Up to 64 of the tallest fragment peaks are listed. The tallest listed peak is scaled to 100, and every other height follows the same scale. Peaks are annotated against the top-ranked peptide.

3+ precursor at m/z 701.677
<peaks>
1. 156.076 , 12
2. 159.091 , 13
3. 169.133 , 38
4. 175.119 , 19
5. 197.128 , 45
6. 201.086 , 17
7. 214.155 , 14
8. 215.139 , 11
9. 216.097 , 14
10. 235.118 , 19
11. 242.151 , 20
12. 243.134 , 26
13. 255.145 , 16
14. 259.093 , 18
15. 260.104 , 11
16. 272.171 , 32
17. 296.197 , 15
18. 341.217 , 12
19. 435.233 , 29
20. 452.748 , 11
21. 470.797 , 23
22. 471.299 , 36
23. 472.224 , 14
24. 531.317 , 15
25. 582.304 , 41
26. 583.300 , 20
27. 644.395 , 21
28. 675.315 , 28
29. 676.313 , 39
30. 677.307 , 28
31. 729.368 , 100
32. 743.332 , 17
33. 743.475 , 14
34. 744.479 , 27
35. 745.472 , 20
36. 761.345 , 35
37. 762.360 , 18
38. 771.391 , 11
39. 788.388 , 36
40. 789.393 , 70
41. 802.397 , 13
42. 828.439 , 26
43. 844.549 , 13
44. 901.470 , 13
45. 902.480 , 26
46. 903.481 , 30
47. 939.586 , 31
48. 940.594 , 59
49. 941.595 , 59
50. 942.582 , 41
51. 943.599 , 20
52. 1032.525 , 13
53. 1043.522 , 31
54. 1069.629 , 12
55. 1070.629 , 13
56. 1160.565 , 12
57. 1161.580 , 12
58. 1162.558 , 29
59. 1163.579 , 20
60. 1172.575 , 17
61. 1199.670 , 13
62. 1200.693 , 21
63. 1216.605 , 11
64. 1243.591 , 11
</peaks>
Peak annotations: y1 175.119 | y2 272.171 | y3 435.233 | y4 582.304 | y5 729.368 | y6 828.439 | y8 1043.522 | y9 1172.575 | y10 1243.591 | b2 242.151 | b3 341.217 | b7 761.345 | y2-NH3 255.145 | b7-H2O 743.332 | a2 214.155
Candidate: QLVSSMDVAETNVFFYPR (prob. 99%)
Modified residues: none
Molecular formula: C95H143N23O29S
Monoisotopic mass: 2102.0143 Da
Share of listed intensity explained: 27%
Bonds covered: 12 of 17
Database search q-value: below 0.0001
Order not shown by the fragments: Q1-L2, S4-D7, T11-N12

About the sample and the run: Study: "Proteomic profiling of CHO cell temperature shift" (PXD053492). Derived from Cricetulus griseus. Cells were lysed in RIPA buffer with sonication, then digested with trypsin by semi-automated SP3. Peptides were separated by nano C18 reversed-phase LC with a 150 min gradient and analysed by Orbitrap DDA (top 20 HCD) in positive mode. Sample details: strain: CHO-K1 (monoclonal antibody producing); material: cells; medium: SFM-II; treatment: 37 °C (no shift). The digesting enzyme was trypsin. Fragment spectra were generated by HCD and measured on Orbitrap Eclipse.